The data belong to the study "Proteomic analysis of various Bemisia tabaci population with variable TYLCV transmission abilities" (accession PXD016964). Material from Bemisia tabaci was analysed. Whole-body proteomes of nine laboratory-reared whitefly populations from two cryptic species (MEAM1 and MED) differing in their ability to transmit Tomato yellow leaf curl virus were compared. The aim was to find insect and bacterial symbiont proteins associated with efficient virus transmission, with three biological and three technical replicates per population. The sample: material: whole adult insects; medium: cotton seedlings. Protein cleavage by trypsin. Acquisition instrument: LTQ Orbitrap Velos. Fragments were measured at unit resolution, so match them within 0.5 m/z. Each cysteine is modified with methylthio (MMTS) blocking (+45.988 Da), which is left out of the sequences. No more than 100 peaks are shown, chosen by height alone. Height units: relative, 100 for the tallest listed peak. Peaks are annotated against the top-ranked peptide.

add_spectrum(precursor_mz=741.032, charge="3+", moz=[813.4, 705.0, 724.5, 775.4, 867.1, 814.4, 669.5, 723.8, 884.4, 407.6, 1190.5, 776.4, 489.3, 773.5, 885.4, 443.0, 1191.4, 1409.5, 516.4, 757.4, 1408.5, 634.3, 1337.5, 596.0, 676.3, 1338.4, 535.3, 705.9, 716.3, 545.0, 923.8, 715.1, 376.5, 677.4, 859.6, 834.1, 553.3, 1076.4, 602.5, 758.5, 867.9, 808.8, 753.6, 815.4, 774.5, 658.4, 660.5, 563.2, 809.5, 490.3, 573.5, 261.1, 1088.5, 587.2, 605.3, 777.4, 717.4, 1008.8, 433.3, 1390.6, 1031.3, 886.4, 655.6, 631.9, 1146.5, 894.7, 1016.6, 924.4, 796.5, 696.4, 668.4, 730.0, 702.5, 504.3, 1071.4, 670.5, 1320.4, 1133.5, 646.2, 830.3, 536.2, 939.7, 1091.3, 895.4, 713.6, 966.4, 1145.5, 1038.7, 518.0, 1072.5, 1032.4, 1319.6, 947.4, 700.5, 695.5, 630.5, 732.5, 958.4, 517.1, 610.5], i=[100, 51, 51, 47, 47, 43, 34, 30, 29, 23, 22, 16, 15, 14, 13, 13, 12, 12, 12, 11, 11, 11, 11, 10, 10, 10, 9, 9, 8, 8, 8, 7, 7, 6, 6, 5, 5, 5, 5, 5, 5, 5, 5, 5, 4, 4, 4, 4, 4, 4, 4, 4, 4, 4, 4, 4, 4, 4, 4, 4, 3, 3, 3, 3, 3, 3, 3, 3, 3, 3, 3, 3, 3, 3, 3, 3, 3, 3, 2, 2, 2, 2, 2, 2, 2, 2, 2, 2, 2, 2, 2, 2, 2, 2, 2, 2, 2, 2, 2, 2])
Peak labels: [(261.1, "y2"), (443.0, "y8++"), (489.3, "y4"), (490.3, "y4 isotope"), (504.3, "b5"), (516.4, "y9++"), (545.0, "y10++"), (596.0, "b13++"), (605.3, "b6"), (669.5, "b14++"), (676.3, "b7"), (695.5, "y13++"), (705.0, "b15++"), (716.3, "y6"), (717.4, "y6 isotope"), (723.8, "y14++"), (757.4, "b8-H2O"), (758.5, "b8-H2O isotope"), (773.5, "y15++"), (775.4, "b8"), (776.4, "b8 isotope"), (813.4, "y7"), (814.4, "y7 isotope"), (867.1, "b18++"), (884.4, "y8"), (885.4, "y8 isotope"), (923.8, "b19++"), (947.4, "b10"), (1076.4, "b11"), (1088.5, "y10"), (1133.5, "b12"), (1145.5, "y11"), (1190.5, "b13"), (1191.4, "b13 isotope"), (1337.5, "b14"), (1338.4, "b14 isotope"), (1390.6, "b15-H2O"), (1408.5, "b15"), (1409.5, "b15 isotope")]
Best hit: FGLDATAVGDEGGFAPNILDNK, almost certain, 99%
PTMs: none
Calculated monoisotopic mass: 2220.0699 Da
Bond coverage: 15 of 21
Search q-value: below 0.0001
Source protein: Enolase (BEMITA_LOCUS13484, A0A7S5HG60)
Residues: 200-221
Protein's organism: Bemisia tabaci
Stretches of unproven order: F1-A5, N17-I18, N21-K22